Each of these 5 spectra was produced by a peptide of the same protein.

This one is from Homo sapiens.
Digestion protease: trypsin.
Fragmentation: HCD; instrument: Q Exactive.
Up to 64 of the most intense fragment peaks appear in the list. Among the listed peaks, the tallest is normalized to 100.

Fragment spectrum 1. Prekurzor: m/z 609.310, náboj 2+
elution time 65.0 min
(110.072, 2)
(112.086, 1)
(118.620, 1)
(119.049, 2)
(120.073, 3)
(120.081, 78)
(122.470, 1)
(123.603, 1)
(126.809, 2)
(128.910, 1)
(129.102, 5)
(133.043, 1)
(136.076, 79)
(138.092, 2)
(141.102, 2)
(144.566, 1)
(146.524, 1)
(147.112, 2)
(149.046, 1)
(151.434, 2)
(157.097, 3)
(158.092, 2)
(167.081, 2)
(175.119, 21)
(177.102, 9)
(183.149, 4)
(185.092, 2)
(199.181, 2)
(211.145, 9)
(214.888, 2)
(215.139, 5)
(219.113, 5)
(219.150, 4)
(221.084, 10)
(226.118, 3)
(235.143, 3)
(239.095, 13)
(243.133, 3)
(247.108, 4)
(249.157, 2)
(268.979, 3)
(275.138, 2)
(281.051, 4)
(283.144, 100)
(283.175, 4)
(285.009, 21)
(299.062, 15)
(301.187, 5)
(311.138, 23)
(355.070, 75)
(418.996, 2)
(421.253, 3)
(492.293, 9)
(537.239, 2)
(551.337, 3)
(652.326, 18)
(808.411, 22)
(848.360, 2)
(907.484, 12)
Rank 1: FYVGVC(cam)AFVR
Estimated probability: 99%
Competing matches: none
Identified fragments:
Imm-R-NH3 112.086
Imm-F 120.081
int(VG-CO) 129.102
Imm-C(cam) 133.043
Imm-Y 136.076
int(VG) 157.097
y1-NH3+ 158.092
y1+ 175.119
int(AF) 219.113
a2+ 283.144
b2+ 311.138
y3+ 421.253
y4+ 492.293
y5+ 652.326
y7+ 808.411
y8+ 907.484

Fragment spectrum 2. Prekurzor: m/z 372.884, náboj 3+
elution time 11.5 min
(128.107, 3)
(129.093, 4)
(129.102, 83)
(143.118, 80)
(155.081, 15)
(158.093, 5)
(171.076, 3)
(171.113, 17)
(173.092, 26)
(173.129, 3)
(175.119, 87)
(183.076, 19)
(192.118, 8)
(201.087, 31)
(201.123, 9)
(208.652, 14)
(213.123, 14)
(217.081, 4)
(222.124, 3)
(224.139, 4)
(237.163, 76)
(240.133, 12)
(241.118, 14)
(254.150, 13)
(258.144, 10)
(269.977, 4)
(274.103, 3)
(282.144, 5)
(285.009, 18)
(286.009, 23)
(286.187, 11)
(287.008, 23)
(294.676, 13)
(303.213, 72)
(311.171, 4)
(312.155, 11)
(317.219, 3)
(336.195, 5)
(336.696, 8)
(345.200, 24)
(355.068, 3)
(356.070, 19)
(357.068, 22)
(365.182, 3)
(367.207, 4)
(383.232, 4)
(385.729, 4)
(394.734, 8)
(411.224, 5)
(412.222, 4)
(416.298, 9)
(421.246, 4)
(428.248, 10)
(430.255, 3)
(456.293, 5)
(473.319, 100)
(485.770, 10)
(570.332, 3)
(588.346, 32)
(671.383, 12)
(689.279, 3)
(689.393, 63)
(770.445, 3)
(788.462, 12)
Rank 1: KEAVTDGLKR
Estimated probability: 99%
Competing matches: none
Identified fragments:
int(AV-CO) 143.118
y1-NH3+ 158.093
int(AV) 171.113
int(EA-CO) 173.092
int(VT-CO) 173.129
y1+ 175.119
int(EA-H2O) 183.076
int(EA) 201.087
int(VT) 201.123
y3++ 208.652
int(TD) 217.081
y4++ 237.163
b2-H2O+ 240.133
b2-NH3+ 241.118
b2+ 258.144
int(TDG) 274.103
y2-NH3+ 286.187
y5++ 294.676
y2+ 303.213
b3-H2O+ 311.171
b3-NH3+ 312.155
y6-H2O++ 336.195
y6++ 345.200
precursor-NH3+++ 367.207
y7-H2O++ 385.729
y7++ 394.734
b4-NH3+ 411.224
y3+ 416.298
y8-H2O++ 421.246
b4+ 428.248
y8++ 430.255
y4-NH3+ 456.293
y4+ 473.319
y9-H2O++ 485.770
y5-H2O+ 570.332
y5+ 588.346
y6-H2O+ 671.383
y6+ 689.393
y7-H2O+ 770.445
y7+ 788.462

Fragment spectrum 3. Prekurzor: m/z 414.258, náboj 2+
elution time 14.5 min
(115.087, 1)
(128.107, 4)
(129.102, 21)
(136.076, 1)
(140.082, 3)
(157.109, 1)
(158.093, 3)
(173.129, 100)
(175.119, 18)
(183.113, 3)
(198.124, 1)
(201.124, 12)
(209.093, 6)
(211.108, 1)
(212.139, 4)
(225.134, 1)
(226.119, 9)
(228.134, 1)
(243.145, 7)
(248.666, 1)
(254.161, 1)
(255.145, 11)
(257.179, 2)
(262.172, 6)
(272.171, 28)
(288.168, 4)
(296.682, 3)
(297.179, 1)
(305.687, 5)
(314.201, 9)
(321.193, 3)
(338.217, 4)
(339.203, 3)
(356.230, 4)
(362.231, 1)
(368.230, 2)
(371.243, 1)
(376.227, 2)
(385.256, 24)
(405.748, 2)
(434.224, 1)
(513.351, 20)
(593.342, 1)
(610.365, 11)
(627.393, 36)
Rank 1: SLNKLPR
Estimated probability: 99%
Competing matches: none
Identified fragments:
y1-H2O+ 157.109
y1-NH3+ 158.093
a2+ 173.129
y1+ 175.119
b2-H2O+ 183.113
b2+ 201.124
int(LN) 228.134
int(NK) 243.145
y4-NH3++ 248.666
y2-H2O+ 254.161
y2-NH3+ 255.145
y4++ 257.179
y2+ 272.171
y5-NH3++ 305.687
y5++ 314.201
int(LNK) 356.230
y6-NH3++ 362.231
y3-NH3+ 368.230
y3+ 385.256
precursor-NH3++ 405.748
y4+ 513.351
y5-NH3+ 610.365
y5+ 627.393

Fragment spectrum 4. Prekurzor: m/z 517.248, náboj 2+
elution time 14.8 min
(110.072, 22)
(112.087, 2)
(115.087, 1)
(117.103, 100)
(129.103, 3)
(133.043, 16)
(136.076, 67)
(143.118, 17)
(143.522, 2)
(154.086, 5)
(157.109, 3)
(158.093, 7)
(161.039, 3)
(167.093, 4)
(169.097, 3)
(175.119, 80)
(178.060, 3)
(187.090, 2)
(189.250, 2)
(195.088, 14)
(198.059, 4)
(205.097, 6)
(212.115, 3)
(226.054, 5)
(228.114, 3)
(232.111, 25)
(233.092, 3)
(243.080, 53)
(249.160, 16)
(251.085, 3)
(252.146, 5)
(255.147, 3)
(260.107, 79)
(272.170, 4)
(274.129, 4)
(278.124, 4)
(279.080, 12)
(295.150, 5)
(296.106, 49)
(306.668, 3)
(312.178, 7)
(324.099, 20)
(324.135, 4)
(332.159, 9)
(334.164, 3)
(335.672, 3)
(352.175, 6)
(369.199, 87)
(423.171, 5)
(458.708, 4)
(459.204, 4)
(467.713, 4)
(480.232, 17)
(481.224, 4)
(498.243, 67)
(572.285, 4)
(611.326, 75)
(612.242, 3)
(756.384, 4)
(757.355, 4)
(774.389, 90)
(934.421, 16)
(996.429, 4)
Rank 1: VC(cam)YIEGHR
Estimated probability: 99%
Competing matches: none
Identified fragments:
Imm-H 110.072
Imm-R-NH3 112.087
Imm-C(cam) 133.043
Imm-Y 136.076
y1-H2O+ 157.109
y1-NH3+ 158.093
int(GH-CO) 167.093
y1+ 175.119
int(GH) 195.088
a2+ 232.111
b2+ 260.107
y2-NH3+ 295.150
int(C(cam)Y-CO) 296.106
y2+ 312.178
int(C(cam)Y) 324.099
y3-NH3+ 352.175
y3+ 369.199
b3+ 423.171
y7-H2O++ 458.708
y7-NH3++ 459.204
y7++ 467.713
y4-H2O+ 480.232
y4+ 498.243
y5+ 611.326
y6-H2O+ 756.384
y6+ 774.389
y7+ 934.421

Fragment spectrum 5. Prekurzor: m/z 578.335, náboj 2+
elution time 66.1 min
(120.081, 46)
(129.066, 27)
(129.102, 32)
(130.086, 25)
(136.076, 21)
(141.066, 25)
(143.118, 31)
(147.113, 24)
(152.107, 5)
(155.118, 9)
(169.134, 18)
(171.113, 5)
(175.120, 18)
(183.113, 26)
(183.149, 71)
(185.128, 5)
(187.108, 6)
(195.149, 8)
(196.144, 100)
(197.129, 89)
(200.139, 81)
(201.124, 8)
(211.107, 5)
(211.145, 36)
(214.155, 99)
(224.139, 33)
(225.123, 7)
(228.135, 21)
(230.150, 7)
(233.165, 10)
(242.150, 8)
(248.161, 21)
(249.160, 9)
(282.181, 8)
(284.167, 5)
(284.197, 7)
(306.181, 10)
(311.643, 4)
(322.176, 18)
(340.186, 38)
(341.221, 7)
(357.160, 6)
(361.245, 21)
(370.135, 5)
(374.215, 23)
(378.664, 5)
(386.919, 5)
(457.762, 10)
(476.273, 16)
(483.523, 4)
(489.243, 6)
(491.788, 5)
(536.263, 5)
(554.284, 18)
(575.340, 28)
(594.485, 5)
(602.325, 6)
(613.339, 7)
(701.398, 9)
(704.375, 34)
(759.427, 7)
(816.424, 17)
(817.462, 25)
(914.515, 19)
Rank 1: QLPLEVDLTK
Estimated probability: 99%
Competing matches: none
Identified fragments:
y1-H2O+ 129.102
y1-NH3+ 130.086
y1+ 147.113
a2+ 214.155
b2-H2O+ 224.139
b2-NH3+ 225.123
y2-H2O+ 230.150
b2+ 242.150
y2+ 248.161
b3-NH3+ 322.176
int(PLE) 340.186
y3+ 361.245
y8++ 457.762
y4+ 476.273
int(PLEVD) 554.284
y5+ 575.340
y6+ 704.375
y7+ 817.462
y8+ 914.515
Probably mixed in: NLLDVIDQAR/2 at m/z 578.82, with y1+ 175.120, b2+ 228.135, b3+ 341.221, y3+ 374.215, y4+ 489.243, y5+ 602.325, y6+ 701.398, y7+ 816.424

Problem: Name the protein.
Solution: DNA repair protein RAD52 homolog (RAD52, P43351).

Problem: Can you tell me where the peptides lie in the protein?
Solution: VCYIEGHR (63-70), FYVGVCAFVR (103-112), KEAVTDGLKR (144-153), SLNKLPR (174-180), QLPLEVDLTK (181-190).

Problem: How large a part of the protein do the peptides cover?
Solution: The coverage comes to 45 of 418 residues, or 11%.